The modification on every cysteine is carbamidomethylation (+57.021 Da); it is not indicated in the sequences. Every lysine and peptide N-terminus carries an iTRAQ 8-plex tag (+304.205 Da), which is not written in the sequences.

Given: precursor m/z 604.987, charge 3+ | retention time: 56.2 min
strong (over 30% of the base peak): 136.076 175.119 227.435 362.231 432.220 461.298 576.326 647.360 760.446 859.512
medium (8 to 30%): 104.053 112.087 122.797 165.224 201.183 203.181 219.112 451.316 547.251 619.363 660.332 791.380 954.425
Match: GVN[Deamidated]AIVYMIDAADR
Chance of being right: 99%
Mods: deamidation on N3
Backbone bonds with an ion: 11 of 13
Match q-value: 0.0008
Neutral mass: 1811.939 Da
Residues the ladder does not order: A11-D13
Peak labels: 104.053 = Imm-M | 112.087 = Imm-R-NH3 | 136.076 = Imm-Y | 175.119 = y1 | 362.231 = b1 | 432.220 = y4 | 461.298 = b2 | 547.251 = y5 | 576.326 = b3 | 647.360 = b4 | 660.332 = y6 | 760.446 = b5 | 791.380 = y7 | 859.512 = b6 | 954.425 = y8

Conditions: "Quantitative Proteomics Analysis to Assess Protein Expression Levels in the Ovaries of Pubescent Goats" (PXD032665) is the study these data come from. The sample originates from Capra hircus. Conditions of this sample: strain: Anhui white goat; material: ovary; itraq mix: prepubertal and pubertal ovaries. The protease here was trypsin. Instrument for these spectra: Q Exactive HF.